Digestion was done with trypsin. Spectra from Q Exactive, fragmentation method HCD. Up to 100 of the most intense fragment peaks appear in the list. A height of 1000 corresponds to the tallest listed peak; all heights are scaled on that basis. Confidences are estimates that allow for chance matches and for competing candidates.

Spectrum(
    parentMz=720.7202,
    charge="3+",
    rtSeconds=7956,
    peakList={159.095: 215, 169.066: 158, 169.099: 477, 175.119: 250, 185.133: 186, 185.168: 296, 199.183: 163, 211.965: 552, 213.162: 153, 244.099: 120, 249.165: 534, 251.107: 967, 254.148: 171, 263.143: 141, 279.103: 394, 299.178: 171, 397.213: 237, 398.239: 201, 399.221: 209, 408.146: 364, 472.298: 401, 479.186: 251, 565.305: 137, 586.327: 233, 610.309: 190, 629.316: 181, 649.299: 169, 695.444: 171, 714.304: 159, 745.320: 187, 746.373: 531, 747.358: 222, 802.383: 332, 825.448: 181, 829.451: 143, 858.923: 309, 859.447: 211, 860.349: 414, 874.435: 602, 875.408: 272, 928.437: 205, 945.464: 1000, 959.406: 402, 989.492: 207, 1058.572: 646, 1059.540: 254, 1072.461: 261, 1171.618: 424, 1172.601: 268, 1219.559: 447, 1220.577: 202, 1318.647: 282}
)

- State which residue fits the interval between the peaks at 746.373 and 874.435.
  The spacing of 128.062 matches glutamine (Q), whose residue mass is 128.059.

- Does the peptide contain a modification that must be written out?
  Yes, this peptide has carbamidomethylation on C14.

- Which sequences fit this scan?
  DYEAIGIQVLLAQC[Carbamidomethyl]NPTVR (0.99)

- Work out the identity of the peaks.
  [(945.464, "y8"), (251.107, "a2"), (1058.572, "y9"), (874.435, "y7"), (746.373, "y6"), (1171.618, "y10"), (472.298, "y4"), (279.103, "b2"), (408.146, "b3"), (479.186, "b4"), (175.119, "y1"), (586.327, "y5"), (989.492, "b9"), (928.437, "y8-NH3"), (649.299, "b6")]

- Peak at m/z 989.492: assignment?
  m/z 989.492: b9, the first 9 residues (DYEAIGIQV), charge 1+.

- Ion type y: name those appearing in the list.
  y1, y4, y5, y6, y7, y8, y9 and y10.